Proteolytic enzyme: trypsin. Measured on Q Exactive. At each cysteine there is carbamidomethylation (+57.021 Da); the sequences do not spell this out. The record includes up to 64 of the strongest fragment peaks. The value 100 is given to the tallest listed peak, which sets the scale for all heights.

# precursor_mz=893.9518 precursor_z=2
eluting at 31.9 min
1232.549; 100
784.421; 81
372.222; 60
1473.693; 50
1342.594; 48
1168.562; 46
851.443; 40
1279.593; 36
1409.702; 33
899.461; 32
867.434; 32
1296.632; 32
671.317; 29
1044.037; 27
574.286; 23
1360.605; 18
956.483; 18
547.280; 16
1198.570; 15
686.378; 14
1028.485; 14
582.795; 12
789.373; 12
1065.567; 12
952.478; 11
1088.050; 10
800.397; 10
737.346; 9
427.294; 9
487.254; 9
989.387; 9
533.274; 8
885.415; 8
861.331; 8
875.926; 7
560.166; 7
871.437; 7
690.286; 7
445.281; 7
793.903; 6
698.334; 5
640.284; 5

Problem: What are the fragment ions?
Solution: y3 372.222; b4 427.294; y4 487.254; y5 574.286; y13²⁺ 737.346; y7 784.421; b8-NH3 871.437; y8 899.461; y9 1028.485; y11 1232.549; y12-H2O 1342.594; y12 1360.605; y13-CH4SO 1409.702; y13 1473.693

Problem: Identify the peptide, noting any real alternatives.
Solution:
* TLVIQGM[+15.9949]EDPISDPQK: almost certain

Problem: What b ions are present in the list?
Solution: b4.

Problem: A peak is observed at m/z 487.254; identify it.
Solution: Ion y4 is the peak at m/z 487.254: the last 4 residues (DPQK), charge 1+.

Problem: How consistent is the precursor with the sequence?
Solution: The calculated value is m/z 893.9482, and the resulting error is +4.0 ppm.

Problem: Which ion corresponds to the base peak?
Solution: m/z 1232.549: y11, the last 11 residues (GMEDPISDPQK), charge 1+.